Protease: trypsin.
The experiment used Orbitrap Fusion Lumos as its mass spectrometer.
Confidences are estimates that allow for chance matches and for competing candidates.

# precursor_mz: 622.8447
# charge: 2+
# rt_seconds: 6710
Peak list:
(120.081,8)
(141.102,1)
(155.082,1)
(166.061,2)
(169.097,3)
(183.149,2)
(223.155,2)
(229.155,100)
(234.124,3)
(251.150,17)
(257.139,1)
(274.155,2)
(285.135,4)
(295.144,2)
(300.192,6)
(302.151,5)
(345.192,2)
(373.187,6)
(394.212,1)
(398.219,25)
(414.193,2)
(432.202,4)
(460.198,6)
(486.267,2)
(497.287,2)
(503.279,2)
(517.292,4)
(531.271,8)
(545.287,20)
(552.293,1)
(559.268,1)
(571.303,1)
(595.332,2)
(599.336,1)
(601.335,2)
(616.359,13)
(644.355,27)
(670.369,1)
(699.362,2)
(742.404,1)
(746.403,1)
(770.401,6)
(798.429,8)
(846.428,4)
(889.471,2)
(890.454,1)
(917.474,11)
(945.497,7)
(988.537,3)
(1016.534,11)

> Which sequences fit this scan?
LHFFVPGFAPL (confidence 99%)

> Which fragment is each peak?
229.155 -> y2, 300.192 -> y3, 601.335 -> y6, 251.150 -> b2, 398.219 -> b3, 545.287 -> b4, 644.355 -> b5, 798.429 -> b7, 945.497 -> b8, 1016.534 -> b9, 223.155 -> a2, 517.292 -> a4, 616.359 -> a5, 988.537 -> a9, 141.102 -> internal-AP-CO, 155.082 -> internal-PG, 169.097 -> internal-AP, 257.139 -> internal-HF-CO, 285.135 -> internal-HF, 295.144 -> internal-FF, 302.151 -> internal-PGF, 373.187 -> internal-PGFA, 394.212 -> internal-FFV, 432.202 -> internal-HFF, 531.271 -> internal-HFFV, 120.081 -> F immonium

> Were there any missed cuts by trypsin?
None were missed.

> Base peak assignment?
The ion observed at m/z 229.155 is y2. It represents the last 2 residues (PL), charge 1+.

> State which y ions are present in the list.
y2, y3 and y6.